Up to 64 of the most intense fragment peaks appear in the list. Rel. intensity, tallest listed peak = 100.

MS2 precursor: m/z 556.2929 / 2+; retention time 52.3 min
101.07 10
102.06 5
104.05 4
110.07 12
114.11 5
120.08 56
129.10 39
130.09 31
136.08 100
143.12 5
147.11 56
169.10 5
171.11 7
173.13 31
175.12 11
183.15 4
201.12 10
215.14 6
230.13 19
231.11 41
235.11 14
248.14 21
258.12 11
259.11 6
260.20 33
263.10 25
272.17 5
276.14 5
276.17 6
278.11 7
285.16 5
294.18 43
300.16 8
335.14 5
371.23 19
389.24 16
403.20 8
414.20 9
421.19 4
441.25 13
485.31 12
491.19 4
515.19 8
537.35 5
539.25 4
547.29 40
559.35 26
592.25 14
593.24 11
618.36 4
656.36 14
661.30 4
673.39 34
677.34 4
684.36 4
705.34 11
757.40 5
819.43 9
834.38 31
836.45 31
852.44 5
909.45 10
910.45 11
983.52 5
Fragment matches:
m/z 136.08: immonium Y
m/z 120.08: immonium F
m/z 147.11: y1
m/z 547.29: precursor-H2O^2+
m/z 129.10: y1-H2O
m/z 673.39: y6
m/z 260.20: y2
m/z 834.38: b7-H2O
m/z 130.09: y1-NH3
m/z 836.45: y7
m/z 559.35: y5
m/z 248.14: a2
m/z 371.23: y3-H2O
m/z 389.24: y3
m/z 592.25: b5-H2O
m/z 656.36: y6-NH3
m/z 258.12: b2-H2O
m/z 593.24: b5-NH3
m/z 705.34: b6-H2O
m/z 101.07: a1
m/z 819.43: y7-NH3
m/z 414.20: internal NGIE
m/z 300.16: internal GIE
m/z 278.11: internal YN
m/z 171.11: internal GI
m/z 259.11: b2-NH3
m/z 276.14: b2
m/z 335.14: internal YNG
m/z 102.06: immonium E
m/z 285.16: internal NGI
m/z 983.52: y8
m/z 143.12: internal GI-CO
m/z 421.19: b3-H2O
Assignment: QFYNGIEIK [almost certain]
Mods: none
Theoretical neutral mass: 1110.5710 Da
Backbone bonds with an ion: 7 of 8
Measured neutral mass: 1110.571 Da
Order not shown by the fragments: G5-I6

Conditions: Source organism: Homo sapiens. Experimental condition: material: kidney tissue; method: LC-MS/MS, Q Exactive HF. Protein digestion was performed with trypsin. Frag. method: HCD.